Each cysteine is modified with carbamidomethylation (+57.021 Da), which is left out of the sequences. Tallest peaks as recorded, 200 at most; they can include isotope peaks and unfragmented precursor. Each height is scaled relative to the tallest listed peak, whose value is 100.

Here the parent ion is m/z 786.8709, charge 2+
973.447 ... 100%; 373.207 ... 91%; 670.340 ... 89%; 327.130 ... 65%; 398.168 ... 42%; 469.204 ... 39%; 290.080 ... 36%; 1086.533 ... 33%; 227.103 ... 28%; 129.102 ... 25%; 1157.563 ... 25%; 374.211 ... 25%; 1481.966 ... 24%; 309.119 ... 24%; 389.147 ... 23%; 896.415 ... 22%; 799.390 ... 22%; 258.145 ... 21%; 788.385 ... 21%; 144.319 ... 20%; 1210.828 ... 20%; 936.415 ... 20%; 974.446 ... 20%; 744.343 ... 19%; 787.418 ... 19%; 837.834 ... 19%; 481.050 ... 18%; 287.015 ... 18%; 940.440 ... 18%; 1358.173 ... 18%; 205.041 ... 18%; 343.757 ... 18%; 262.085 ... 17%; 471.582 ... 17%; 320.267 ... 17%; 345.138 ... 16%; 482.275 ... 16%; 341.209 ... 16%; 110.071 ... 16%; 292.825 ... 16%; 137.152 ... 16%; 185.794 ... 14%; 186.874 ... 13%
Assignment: ESQAAISSEPAEPEK, probability 99%
Modified residues: none; Precursor mass error: -2.7 ppm; Intensity explained: 55%; Protein match: Coiled-coil domain containing 9 (CCDC9, A0A671WIB6); Residues: 721-735; Species: Sparus aurata; Order taken from the database: E1-Q3, P10-E12, P13-K15
Interpreted peaks: 129.10 is y1-H2O, 227.10 is int(EP), 258.15 is y2-H2O, 327.13 is b3-H2O, 345.14 is b3, 373.21 is y3, 374.21 is y3 isotope, 398.17 is b4-H2O, 469.20 is b5-H2O, 670.34 is y6, 799.39 is y7, 973.45 is y9, 974.45 is y9 isotope, 1086.53 is y10, 1157.56 is y11

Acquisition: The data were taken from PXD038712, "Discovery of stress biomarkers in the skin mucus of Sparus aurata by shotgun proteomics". Sampled organism(s): Sparus aurata. Sample details: material: skin mucus; treatment: hypoxia. Proteolysis: trypsin. Measurements were performed with Q Exactive as the instrument.